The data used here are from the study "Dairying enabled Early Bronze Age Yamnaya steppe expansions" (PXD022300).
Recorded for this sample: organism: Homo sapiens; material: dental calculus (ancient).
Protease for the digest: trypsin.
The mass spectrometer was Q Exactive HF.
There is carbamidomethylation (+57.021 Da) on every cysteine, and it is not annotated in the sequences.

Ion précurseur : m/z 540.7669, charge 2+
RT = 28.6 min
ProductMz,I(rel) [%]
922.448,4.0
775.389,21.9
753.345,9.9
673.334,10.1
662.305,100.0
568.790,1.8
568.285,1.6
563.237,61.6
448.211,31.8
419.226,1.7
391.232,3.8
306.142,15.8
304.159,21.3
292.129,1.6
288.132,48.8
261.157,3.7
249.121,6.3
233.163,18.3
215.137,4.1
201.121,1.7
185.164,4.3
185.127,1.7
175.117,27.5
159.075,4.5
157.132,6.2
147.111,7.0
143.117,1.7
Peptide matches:
1. GTFIVN(deam)GSER, probability 0.99
Molecular formula: C46H73N13O17
Error: -5.1 ppm
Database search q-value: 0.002
Precursor neutral mass: 1079.519 Da
Order taken from the database: G1-T2, G7-S8
Fragment ions:
  159.08 b2
  175.12 y1
  233.16 internal FI-CO
  249.12 internal TF
  261.16 internal FI
  288.13 b3-H2O
  304.16 y2
  306.14 b3
  391.23 a4
  419.23 b4
  448.21 y4
  563.24 y5
  662.31 y6
  775.39 y7
  922.45 y8